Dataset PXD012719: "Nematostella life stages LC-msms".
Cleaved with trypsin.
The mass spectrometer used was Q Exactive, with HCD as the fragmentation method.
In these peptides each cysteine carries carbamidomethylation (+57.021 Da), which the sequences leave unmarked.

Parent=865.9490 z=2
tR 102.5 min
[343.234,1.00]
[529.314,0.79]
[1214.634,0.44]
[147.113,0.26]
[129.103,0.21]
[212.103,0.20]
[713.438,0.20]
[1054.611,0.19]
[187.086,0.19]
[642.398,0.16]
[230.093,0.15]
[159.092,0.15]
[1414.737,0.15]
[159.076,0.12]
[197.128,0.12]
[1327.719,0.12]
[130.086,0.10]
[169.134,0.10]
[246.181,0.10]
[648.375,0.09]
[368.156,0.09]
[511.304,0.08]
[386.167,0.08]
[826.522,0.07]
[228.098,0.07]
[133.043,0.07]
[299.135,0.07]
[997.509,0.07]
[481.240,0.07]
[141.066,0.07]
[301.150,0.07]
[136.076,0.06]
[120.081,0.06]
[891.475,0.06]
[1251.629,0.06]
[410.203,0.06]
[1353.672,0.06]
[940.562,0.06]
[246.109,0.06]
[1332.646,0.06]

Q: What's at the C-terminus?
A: Lysine, i.e. K.

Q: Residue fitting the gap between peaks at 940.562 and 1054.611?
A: Subtraction gives 114.049, which matches the residue mass of asparagine (N) (114.043).

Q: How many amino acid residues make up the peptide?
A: A total of 16 residues.

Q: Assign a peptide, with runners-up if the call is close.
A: ASASSLCNNLAIWPVK (very strong)

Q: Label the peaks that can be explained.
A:
- 129.103: y1-H2O+
- 130.086: y1-NH3+
- 133.043: C(cam) immonium
- 141.066: b2-H2O+
- 147.113: y1+
- 159.076: b2+
- 159.092: W immonium
- 169.134: int(PV-CO)
- 197.128: int(PV)
- 212.103: b3-H2O+
- 228.098: int(SAS-H2O)
- 246.109: int(SAS)
- 246.181: y2+
- 299.135: b4-H2O+
- 343.234: y3+
- 386.167: b5-H2O+
- 511.304: y4-H2O+
- 529.314: y4+
- 642.398: y5+
- 713.438: y6+
- 826.522: y7+
- 940.562: y8+
- 1054.611: y9+
- 1214.634: y10+
- 1327.719: y11+

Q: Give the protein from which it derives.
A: WD repeat-containing protein 54 beta-propeller domain-containing protein (NEMVEDRAFT_v1g166198, A7S438), residues 12 to 27.